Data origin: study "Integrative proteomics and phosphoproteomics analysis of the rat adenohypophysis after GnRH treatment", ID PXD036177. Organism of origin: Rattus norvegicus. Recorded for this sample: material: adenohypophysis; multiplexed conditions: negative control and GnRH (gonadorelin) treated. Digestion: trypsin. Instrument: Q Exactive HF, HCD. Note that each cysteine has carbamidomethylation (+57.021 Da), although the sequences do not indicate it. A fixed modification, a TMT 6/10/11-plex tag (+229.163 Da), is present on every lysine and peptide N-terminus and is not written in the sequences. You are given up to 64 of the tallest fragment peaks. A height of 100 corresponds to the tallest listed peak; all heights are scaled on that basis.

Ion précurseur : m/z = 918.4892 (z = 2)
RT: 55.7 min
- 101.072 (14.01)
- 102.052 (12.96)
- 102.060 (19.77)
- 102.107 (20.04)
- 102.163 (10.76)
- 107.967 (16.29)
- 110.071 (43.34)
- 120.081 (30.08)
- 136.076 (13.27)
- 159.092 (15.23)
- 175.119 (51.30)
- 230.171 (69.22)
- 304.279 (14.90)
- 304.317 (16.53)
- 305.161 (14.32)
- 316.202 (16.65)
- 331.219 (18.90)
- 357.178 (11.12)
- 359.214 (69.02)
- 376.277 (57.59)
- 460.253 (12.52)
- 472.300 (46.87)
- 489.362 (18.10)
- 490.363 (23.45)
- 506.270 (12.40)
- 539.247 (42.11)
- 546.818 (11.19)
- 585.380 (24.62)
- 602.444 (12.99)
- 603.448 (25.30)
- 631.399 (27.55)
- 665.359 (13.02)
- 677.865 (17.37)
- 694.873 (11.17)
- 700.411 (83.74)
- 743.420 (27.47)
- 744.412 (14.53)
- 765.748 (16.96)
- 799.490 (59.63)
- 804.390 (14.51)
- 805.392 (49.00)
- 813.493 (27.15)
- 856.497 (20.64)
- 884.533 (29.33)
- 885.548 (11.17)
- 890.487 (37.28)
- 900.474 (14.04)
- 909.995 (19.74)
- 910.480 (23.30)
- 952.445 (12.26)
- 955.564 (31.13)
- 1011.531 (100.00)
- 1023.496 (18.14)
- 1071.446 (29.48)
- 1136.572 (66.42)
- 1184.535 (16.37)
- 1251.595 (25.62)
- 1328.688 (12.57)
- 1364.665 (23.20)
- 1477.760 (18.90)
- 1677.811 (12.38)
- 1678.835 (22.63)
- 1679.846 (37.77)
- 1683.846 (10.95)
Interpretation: ELLDLAMQNAWFR - 0.99
Mass error: +1.9 ppm
Protein match: ATP-dependent RNA helicase DDX42 (Ddx42, A0A8I5ZLP6)
Position in protein: 681-693
Protein's organism: Rattus norvegicus
Fragment annotation: Imm-Q = 101.072 | Imm-F = 120.081 | Imm-W = 159.092 | y1 = 175.119 | intact tag = 230.171 | y2-NH3 = 305.161 | a1 = 331.219 | b1 = 359.214 | b2 = 472.300 | b3 = 585.380 | b4 = 700.411 | y6-NH3 = 804.390 | b5 = 813.493 | b6 = 884.533 | y7 = 952.445 | y8 = 1023.496 | y9 = 1136.572 | y10 = 1251.595 | b10 = 1328.688 | y11 = 1364.665 | y12 = 1477.760